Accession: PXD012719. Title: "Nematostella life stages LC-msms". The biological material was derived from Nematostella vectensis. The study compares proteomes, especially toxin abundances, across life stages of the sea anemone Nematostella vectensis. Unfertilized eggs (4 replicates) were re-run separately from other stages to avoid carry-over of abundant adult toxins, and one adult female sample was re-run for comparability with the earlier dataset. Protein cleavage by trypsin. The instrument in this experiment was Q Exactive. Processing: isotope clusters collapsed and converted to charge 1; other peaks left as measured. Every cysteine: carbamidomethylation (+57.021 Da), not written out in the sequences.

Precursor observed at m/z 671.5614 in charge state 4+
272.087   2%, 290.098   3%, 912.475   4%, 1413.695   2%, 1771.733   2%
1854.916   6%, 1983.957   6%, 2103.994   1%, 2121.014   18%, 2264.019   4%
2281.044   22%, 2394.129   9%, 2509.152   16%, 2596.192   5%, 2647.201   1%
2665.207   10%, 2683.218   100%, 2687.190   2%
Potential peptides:
* SSDLCHEGIVGDRSEENRQPQNR, very likely, 90%
PTMs: only the fixed ones | Chemical formula: C105H171N39O42S | Explained intensity: 85% | From protein: FERM domain-containing protein (NEMVEDRAFT_v1g247943, A7SXF9) | Taxon: Nematostella vectensis | Precursor neutral mass: 2682.216 Da
Fragment ions:
b3-H2O 272.09
b3 290.10
y7 912.48
y11 1413.70
y16 1854.92
y17 1983.96
y18-NH3 2103.99
y18 2121.01
y19-NH3 2264.02
y19 2281.04
y20 2394.13
y22 2596.19
prec 2683.22